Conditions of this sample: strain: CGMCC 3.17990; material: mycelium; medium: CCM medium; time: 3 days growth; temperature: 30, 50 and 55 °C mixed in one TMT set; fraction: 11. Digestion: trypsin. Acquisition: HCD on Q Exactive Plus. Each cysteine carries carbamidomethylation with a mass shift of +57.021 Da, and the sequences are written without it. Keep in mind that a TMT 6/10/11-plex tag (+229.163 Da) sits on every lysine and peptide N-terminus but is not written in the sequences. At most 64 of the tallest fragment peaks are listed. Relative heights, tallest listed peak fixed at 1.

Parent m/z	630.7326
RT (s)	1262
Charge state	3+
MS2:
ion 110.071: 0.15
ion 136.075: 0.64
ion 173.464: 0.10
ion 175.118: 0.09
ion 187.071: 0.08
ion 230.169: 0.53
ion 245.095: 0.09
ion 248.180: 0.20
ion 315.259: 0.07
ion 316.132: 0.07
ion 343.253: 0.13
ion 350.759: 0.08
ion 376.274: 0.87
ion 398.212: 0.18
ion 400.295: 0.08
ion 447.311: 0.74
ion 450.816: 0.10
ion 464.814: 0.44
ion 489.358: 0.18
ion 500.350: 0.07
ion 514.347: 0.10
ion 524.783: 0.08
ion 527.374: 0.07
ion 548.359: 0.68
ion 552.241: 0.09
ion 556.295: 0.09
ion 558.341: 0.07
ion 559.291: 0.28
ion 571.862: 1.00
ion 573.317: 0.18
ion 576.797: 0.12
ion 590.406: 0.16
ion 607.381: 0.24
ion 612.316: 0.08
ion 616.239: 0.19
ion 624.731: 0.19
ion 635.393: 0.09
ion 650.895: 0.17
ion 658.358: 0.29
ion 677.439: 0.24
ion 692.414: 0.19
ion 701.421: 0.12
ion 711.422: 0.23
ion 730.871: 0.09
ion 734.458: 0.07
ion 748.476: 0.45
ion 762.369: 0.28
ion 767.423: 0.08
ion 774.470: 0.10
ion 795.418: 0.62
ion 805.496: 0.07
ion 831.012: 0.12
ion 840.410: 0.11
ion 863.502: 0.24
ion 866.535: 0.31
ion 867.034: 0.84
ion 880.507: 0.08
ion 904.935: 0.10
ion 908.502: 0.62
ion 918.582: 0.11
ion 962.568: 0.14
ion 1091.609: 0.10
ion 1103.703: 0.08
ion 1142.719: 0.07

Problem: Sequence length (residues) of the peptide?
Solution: Number of residues: 11.

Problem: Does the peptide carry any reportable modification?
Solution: No modification to report.

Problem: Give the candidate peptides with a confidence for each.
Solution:
1. LKVEVDASTIK: 99%

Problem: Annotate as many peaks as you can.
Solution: 376.274 y1+ | 489.358 y2+ | 590.406 y3+ | 677.439 y4+ | 748.476 y5+ | 863.502 y6+ | 962.568 y7+ | 1091.609 y8+ | 774.470 y10++ | 343.253 b1+ | 350.759 b2++ | 400.295 b3++ | 464.814 b4++ | 514.347 b5++ | 1142.719 b6+ | 571.862 b6++ | 607.381 b7++ | 650.895 b8++ | 701.421 b9++ | 692.414 b9-H2O++ | 315.259 a1+ | 624.731 p-H2O+++ | 230.169 tag ion

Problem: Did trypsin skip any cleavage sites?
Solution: Cleavage did not occur after K2; the total is 1.